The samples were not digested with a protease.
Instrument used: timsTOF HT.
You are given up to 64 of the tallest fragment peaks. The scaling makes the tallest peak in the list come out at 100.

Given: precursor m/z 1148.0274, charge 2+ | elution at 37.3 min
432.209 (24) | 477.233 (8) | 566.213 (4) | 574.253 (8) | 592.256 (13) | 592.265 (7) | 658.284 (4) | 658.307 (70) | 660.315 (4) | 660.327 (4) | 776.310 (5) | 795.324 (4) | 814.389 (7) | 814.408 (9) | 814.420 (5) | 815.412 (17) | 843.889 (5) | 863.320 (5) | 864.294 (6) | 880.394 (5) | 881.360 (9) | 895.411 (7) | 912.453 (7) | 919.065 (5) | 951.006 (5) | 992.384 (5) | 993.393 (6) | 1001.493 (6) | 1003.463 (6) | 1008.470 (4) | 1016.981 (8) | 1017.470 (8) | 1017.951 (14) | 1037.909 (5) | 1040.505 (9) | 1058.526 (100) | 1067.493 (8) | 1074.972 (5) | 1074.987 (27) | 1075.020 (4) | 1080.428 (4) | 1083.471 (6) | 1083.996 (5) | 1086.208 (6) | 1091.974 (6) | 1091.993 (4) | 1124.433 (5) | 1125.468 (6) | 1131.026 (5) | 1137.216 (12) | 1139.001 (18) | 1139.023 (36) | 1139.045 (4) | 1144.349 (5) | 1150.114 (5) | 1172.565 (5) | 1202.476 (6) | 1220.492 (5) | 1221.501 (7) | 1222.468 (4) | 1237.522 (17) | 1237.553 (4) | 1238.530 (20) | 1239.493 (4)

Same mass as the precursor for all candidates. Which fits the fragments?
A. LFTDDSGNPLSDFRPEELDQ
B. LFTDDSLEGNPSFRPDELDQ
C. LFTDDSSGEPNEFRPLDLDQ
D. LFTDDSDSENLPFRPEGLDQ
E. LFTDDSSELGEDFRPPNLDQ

D, sequence LFTDDSDSENLPFRPEGLDQ. How many b and y ions does each candidate match? 5 for A, 5 for B, 5 for C, 12 for D and 6 for E.

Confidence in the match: almost certain
Fragment annotation: 432.209 [y4+], 658.307 [y6+], 814.408 [y7+], 1058.526 [y9+], 1017.951 [y18++], 477.233 [b4+], 592.265 [b5+], 881.360 [b8+], 1124.433 [b10+], 1237.522 [b11+], 1017.470 [b18++], 1074.987 [b19++], 1040.505 [y9-H2O+], 843.889 [y15-NH3++], 574.253 [b5-H2O+], 776.310 [b7-H2O+], 992.384 [b9-H2O+], 1220.492 [b11-NH3+], 1008.470 [b18-H2O++], 1139.023 [precursor-H2O++], 1221.501 [b11-NH3+ 13C], 1238.530 [b11+ 13C]